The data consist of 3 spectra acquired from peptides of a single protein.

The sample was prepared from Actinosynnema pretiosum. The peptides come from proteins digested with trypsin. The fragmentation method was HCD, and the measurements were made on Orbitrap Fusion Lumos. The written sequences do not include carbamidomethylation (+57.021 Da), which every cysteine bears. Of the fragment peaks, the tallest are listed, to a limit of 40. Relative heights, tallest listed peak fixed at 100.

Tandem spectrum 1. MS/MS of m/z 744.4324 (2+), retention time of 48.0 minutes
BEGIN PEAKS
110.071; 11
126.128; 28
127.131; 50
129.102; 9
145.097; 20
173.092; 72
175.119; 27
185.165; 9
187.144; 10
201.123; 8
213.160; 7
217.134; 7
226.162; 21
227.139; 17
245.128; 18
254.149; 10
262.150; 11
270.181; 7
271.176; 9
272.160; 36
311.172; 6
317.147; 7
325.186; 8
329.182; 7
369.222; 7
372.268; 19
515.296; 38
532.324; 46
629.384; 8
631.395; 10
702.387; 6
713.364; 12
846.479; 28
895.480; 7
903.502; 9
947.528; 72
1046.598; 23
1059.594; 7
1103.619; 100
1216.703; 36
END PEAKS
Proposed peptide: TAVLGVTTNVPFLR
Est. probability: 99%
Annotation:
m/z 1103.619: y10
m/z 173.092: b2
m/z 947.528: y8
m/z 532.324: y4
m/z 515.296: y4-NH3
m/z 272.160: b3
m/z 1216.703: y11
m/z 846.479: y7
m/z 175.119: y1
m/z 1046.598: y9
m/z 145.097: a2
m/z 245.128: PF internal
m/z 254.149: b3-H2O
m/z 631.395: y5
m/z 271.176: y2-NH3
m/z 185.165: VL-CO internal
m/z 201.123: VT internal
m/z 317.147: TTN internal
m/z 217.134: PF-CO internal
m/z 270.181: VLG internal
m/z 213.160: VL internal
m/z 311.172: NVP internal

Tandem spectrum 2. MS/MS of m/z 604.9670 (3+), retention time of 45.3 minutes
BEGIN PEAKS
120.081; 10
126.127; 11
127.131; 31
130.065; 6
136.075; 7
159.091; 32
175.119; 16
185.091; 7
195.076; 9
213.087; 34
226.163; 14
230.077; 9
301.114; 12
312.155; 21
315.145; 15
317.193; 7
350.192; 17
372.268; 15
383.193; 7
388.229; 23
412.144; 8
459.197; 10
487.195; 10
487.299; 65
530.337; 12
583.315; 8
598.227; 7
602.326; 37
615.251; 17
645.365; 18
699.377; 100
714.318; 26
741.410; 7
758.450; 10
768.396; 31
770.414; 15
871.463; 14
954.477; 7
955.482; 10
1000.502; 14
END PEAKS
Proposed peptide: DGGAWQVVETAPDVAAAR
Est. probability: 99%
Annotation:
m/z 699.377: y7
m/z 487.299: y5
m/z 602.326: y6
m/z 213.087: PD internal
m/z 159.091: W immonium
m/z 714.318: b7
m/z 388.229: y4
m/z 312.155: PDV internal
m/z 350.192: y7^2
m/z 615.251: b6
m/z 175.119: y1
m/z 770.414: y8
m/z 315.145: WQ internal
m/z 871.463: y9
m/z 1000.502: y10
m/z 301.114: b4
m/z 487.195: b5
m/z 459.197: a5
m/z 230.077: b3
m/z 383.193: APDV internal
m/z 317.193: y3
m/z 185.091: PD-CO internal
m/z 598.227: b6-NH3

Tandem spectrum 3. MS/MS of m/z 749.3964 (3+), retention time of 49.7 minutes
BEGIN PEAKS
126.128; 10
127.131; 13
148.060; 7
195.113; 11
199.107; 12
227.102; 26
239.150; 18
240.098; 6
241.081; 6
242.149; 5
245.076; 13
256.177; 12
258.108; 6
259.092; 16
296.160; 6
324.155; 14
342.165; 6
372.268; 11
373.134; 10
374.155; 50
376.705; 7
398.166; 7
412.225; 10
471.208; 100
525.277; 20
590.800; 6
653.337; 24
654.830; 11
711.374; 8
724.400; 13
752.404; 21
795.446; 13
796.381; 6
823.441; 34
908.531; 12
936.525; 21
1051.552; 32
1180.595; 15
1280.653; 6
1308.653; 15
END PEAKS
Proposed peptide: VRPGDQVALDEQLAAVLPPEE
Est. probability: 99%
Annotation:
m/z 471.208: y4
m/z 374.155: y3
m/z 823.441: b8
m/z 1051.552: b10
m/z 227.102: PE internal
m/z 653.337: b6
m/z 752.404: b7
m/z 936.525: b9
m/z 525.277: b5
m/z 239.150: b2-NH3
m/z 259.092: y2-H2O
m/z 1308.653: b12
m/z 1180.595: b11
m/z 324.155: PPE internal
m/z 795.446: a8
m/z 245.076: DE internal
m/z 256.177: b2
m/z 199.107: PE-CO internal
m/z 908.531: a9
m/z 654.830: b12^2
m/z 195.113: PP internal
m/z 412.225: b8^2
m/z 373.134: DEQ internal
m/z 711.374: b13^2
m/z 376.705: b7^2
m/z 398.166: PGDQ internal
m/z 148.060: y1
m/z 590.800: b11^2
m/z 240.098: EQ-H2O internal
m/z 1280.653: a12
m/z 258.108: EQ internal
m/z 242.149: QL internal

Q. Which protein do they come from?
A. Biotin-dependent 3-methylcrotonyl-coenzyme A carboxylase alpha1 subunit (KCV87_24745, A0AA45L3R0).

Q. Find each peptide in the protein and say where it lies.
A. TAVLGVTTNVPFLR (409-422), DGGAWQVVETAPDVAAAR (548-565), VRPGDQVALDEQLAAVLPPEE (623-643).

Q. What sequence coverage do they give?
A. 8%, that is 53 of 643 residues.